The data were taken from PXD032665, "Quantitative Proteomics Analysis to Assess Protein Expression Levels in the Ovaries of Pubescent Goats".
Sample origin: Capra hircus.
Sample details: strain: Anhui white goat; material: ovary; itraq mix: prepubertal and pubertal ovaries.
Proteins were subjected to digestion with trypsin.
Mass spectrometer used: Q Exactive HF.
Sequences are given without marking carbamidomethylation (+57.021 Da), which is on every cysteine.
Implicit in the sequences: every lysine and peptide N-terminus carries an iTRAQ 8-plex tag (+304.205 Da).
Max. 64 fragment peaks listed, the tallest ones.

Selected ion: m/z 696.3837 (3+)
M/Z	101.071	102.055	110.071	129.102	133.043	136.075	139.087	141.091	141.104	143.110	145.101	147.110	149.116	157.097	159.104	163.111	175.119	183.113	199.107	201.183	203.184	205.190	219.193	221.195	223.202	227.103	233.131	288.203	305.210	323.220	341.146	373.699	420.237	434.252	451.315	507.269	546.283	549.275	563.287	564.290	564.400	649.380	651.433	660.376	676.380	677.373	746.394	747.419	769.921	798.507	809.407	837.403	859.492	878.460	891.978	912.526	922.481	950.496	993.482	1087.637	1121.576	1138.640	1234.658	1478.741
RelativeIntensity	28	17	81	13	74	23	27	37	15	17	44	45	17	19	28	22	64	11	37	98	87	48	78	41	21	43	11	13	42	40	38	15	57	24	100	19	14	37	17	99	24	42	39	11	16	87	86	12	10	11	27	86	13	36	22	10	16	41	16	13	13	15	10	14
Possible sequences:
1. EDLKDMSQMILR: 90%
Mods: only the fixed ones; Chemical formula: C75[13C]14H155N23[15N]2O27S2; Precursor mass error: -4.0 ppm; Intensity explained: 14%; Bond coverage: 8 of 11; Observed mass: 2086.129 Da; Residues whose order the peaks leave open: L3-K4, Q8-I10
Fragment assignments:
175.119 y1
288.203 y2
660.376 y5
747.419 y6
878.460 y7
993.482 y8
434.252 b1
549.275 b2
891.978 b10-NH3²⁺
101.071 imm. Q
102.055 imm. E
305.210 intact tag
Likely also present: DSGICLPENFSIK, 3+, precursor 696.71. Ions: y1 451.315, b2 507.269, b3 564.290, y2 564.400, y3 651.433, b4 677.373, b5 837.403, b6 950.496, y7 1138.640